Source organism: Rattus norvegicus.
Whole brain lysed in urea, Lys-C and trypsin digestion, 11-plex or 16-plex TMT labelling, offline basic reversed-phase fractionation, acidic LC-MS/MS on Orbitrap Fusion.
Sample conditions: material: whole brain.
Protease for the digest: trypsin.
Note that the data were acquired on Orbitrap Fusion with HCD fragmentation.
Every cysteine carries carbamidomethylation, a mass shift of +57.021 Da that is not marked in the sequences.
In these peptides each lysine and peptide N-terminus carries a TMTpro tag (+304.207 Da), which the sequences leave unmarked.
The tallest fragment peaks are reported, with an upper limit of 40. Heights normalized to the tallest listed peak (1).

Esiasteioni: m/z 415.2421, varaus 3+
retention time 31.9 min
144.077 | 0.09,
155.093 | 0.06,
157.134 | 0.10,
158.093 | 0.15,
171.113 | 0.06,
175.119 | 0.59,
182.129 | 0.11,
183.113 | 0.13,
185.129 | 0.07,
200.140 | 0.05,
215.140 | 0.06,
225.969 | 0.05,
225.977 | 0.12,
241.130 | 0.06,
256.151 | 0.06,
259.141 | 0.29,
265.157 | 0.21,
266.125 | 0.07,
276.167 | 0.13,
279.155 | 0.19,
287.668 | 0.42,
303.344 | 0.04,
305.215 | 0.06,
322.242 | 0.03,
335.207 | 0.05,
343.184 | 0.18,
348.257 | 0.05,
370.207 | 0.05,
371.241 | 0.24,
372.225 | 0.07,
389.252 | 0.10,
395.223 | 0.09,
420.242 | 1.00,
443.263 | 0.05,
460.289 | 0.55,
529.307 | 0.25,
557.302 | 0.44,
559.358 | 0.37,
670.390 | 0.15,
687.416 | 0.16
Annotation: b1 at 420.242; y1 at 175.119; y4 at 460.289; b2 at 557.302; y5 at 559.358; y2-NH3 at 259.141; a2 at 529.307; y3-H2O at 371.241; b2++ at 279.155; b3++ at 343.184; y6 at 687.416; y1-NH3 at 158.093; y6-NH3 at 670.390; y2 at 276.167; y3 at 389.252; int. AL-CO at 157.134; int. AL at 185.129; y3-NH3 at 372.225; int. HQ at 266.125; int. VA at 171.113; int. LT at 215.140; tag ion at 305.215; y6-H2O++ at 335.207; y4-NH3 at 443.263
Assignment: DHQVALTR
Match confidence: 99%
Modifications: only the fixed ones
Formula: C47[13C]7H91N15[15N]2O16
Precursor mass error: +3.2 ppm
Cleavages seen: 7 of 7
Residues the ladder does not order: none